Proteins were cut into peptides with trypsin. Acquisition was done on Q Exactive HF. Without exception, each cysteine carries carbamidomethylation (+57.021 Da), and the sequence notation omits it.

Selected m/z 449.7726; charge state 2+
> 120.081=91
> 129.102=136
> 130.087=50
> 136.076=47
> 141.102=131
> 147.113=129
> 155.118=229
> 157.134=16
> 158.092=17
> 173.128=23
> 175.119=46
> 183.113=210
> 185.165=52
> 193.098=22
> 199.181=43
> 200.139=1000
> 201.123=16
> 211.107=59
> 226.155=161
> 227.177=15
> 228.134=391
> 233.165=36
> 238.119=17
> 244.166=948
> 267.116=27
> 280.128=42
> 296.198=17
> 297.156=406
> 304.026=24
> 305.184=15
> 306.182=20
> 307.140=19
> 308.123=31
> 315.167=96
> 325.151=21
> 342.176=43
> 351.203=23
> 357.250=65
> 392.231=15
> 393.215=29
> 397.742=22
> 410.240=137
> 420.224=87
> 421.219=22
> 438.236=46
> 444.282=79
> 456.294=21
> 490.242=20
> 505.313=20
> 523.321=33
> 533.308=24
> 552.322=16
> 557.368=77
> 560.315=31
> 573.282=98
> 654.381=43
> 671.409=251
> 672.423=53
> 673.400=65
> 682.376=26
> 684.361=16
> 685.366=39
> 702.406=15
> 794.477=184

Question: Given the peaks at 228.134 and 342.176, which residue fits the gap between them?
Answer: That is a gap of 114.042, so it matches asparagine (N) (residue mass 114.043).

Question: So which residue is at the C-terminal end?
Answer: Lysine, symbol K.

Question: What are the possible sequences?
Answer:
1. NINLSIPK, very strong

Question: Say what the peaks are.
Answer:
  200.139 a2
  244.166 y2
  297.156 internal-NLS-H2O
  228.134 b2
  671.409 y6
  183.113 internal-LS-H2O
  226.155 y2-H2O
  129.102 y1-H2O
  147.113 y1
  315.167 internal-NLS
  444.282 y4
  557.368 y5
  357.250 y3
  211.107 b2-NH3
  130.087 y1-NH3
  438.236 b4-NH3
  342.176 b3
  654.381 y6-NH3
  173.128 internal-LS-CO
  325.151 b3-NH3
  201.123 internal-LS

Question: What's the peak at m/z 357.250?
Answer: m/z 357.250 corresponds to y3, i.e. the last 3 residues (IPK), charge 1+.

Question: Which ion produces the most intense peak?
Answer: At m/z 200.139 the ion is a2, which denotes the first 2 residues (NI), charge 1+, minus CO.